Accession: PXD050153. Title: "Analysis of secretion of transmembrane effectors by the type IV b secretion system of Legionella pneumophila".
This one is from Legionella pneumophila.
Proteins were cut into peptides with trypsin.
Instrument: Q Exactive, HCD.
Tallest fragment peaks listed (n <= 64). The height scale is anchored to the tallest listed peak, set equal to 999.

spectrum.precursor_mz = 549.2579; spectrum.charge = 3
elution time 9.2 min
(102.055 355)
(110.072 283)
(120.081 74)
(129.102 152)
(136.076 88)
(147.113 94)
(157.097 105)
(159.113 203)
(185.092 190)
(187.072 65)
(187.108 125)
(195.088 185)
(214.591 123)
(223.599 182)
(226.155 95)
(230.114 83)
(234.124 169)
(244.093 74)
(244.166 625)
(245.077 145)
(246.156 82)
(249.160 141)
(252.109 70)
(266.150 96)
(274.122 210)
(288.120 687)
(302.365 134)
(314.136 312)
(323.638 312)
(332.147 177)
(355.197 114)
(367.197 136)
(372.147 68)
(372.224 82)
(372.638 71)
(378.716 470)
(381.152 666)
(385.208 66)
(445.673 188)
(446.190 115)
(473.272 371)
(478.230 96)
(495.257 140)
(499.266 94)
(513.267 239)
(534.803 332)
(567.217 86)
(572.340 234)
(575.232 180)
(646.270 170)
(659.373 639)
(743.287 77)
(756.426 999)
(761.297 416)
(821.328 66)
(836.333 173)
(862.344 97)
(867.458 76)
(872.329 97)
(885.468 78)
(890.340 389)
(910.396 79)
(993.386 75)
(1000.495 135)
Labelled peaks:
147.11	y1
244.17	y2
372.22	y3
473.27	y4
572.34	y5
659.37	y6
756.43	y7
378.72	y7++
885.47	y8
1000.50	y9
195.09	b2
332.15	b3
446.19	b4
223.60	b4++
575.23	b5
288.12	b5++
646.27	b6
323.64	b6++
761.30	b7
381.15	b7++
890.34	b8
445.67	b8++
129.10	y1-H2O
226.16	y2-H2O
355.20	y3-NH3
867.46	y8-H2O
314.14	b3-H2O
214.59	b4-H2O++
743.29	b7-H2O
372.15	b7-H2O++
372.64	b7-NH3++
872.33	b8-H2O
862.34	a8
157.10	int(PS-CO)
159.11	int(SV-CO)
185.09	int(PS)
187.07	int(AD)
187.11	int(SV)
230.11	int(TQ)
244.09	int(NE)
245.08	int(DE)
252.11	int(HN)
385.21	int(PSVT)
513.27	int(PSVTQ)
102.06	Imm-E
110.07	Imm-H
Proposed peptides:
1. HGHNEADEPSVTQPK: very high, 99%
Mods: none
Chemical formula: C68H104N22O26
Mass error: +1.6 ppm
Share of listed intensity explained: 82%